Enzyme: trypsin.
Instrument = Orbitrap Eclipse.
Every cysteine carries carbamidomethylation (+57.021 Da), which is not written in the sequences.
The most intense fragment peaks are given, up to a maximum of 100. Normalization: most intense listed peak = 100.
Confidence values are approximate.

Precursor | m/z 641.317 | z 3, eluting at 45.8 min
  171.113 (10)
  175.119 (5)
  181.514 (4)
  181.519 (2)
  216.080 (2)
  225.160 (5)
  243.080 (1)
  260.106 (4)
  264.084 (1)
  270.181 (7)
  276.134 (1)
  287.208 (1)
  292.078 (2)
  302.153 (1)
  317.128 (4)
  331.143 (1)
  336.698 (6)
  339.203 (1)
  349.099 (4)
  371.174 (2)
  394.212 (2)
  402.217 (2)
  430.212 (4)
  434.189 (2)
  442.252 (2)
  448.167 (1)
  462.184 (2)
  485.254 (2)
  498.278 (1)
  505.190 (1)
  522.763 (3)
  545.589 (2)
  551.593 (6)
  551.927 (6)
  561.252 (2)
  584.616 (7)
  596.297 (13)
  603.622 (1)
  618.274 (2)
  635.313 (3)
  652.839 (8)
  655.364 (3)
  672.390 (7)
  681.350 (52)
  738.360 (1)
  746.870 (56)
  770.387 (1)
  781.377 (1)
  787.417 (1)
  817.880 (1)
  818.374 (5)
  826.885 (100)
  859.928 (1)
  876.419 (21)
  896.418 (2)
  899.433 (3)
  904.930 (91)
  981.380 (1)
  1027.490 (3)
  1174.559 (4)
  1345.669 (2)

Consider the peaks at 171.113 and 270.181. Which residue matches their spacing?
Between the peaks lies a gap of 99.068, matching valine (V), for which the residue mass is 99.068.

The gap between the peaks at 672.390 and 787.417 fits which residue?
They sit 115.027 apart, and that matches aspartate (D) (residue mass 115.027).

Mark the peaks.
826.885  y(13)(2+)
904.930  y(15)(2+)
746.870  y(12)(2+)
681.350  y(11)(2+)
876.419  y(14)(2+)
596.297  y(9)(2+)
171.113  b(2)
652.839  y(10)(2+)
584.616  y(14)(3+)
270.181  b(3)
672.390  y(5)
336.698  y(5)(2+)
551.927  y(13)(3+)+i
551.593  y(13)(3+)
175.119  y(1)
818.374  y(13)-NH3(2+)
260.106  internal-VC
430.212  b(4)
317.128  internal-GVC
1174.559  y(9)-NH3
349.099  internal-CMG
1027.490  y(8)-NH3
899.433  y(7)-NH3
655.364  y(5)-NH3
635.313  parent-H2O(3+)
522.763  y(8)(2+)
292.078  internal-CM
462.184  internal-CMGI
394.212  y(6)(2+)
896.418  y(15)-NH3(2+)
561.252  b(5)
618.274  b(6)
442.252  y(3)-NH3
402.217  a(4)
738.360  y(12)-NH3(2+)
448.167  internal-GVCM
787.417  y(6)
817.880  y(13)-H2O(2+)
302.153  internal-MGI
498.278  internal-NVQR
603.622  y(15)(3+)
770.387  y(6)-NH3
264.084  internal-CM-CO
276.134  internal-FQ

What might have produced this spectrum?
  IGVCMGIFQEDNVQRR - confident